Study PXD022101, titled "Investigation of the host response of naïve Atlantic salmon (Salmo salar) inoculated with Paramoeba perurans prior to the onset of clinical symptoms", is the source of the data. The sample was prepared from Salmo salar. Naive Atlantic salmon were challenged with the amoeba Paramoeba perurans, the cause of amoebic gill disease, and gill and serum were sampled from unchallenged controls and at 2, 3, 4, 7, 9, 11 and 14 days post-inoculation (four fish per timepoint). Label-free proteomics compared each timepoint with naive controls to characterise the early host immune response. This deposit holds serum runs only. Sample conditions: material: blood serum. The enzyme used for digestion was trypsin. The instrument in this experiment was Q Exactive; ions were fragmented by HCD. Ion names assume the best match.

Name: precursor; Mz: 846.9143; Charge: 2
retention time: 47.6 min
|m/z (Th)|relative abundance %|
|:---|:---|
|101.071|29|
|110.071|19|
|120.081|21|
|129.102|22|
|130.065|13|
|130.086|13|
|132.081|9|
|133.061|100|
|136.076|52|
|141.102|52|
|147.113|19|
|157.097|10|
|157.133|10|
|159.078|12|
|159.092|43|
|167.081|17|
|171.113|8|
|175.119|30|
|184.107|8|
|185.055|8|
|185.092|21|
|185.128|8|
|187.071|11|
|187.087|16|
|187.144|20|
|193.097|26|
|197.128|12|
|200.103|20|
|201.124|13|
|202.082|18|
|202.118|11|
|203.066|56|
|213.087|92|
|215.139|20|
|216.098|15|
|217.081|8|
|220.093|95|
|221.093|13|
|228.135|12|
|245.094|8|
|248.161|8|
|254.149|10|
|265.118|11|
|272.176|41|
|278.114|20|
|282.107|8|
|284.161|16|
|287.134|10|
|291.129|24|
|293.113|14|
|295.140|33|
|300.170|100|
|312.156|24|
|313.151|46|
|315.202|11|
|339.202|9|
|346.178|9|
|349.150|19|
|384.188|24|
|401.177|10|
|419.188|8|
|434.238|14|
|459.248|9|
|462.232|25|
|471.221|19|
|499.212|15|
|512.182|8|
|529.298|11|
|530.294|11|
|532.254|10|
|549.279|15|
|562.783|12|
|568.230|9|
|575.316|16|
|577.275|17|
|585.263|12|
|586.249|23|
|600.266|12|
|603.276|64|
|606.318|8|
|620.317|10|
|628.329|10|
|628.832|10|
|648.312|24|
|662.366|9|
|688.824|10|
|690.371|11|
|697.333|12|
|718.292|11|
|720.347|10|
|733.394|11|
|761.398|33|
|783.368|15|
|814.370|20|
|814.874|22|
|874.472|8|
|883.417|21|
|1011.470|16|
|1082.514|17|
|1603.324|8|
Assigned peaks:
* 101.071 = immonium Q
* 133.061 = y1
* 136.076 = immonium Y
* 159.092 = immonium W
* 202.082 = y2-H2O
* 203.066 = y2-NH3
* 220.093 = y2
* 228.135 = LGG internal
* 272.176 = a2
* 278.114 = GGY internal
* 287.134 = SQA internal
* 291.129 = y3
* 295.140 = PSQ-H2O internal
* 300.170 = b2
* 313.151 = PSQ internal
* 349.150 = GGYA internal
* 384.188 = PSQA internal
* 401.177 = y4-H2O
* 419.188 = y4
* 471.221 = PSQAS internal
* 585.263 = y6-H2O
* 586.249 = y6-NH3
* 603.276 = y6
* 761.398 = b7
Interpretation: IWLGGYALTDPSQASN
ID confidence: 99%
Also possible: -
Modifications: none
Precursor mass error: -0.9 ppm
Backbone bonds with an ion: 7 of 15
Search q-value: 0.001
Protein match: Lectin (LOC106597314, A0A1S3QVR5)
Position in protein: 105-120
Order not fixed by the main ion series: I1-W2, L3-A7, L8-D10, P11-S12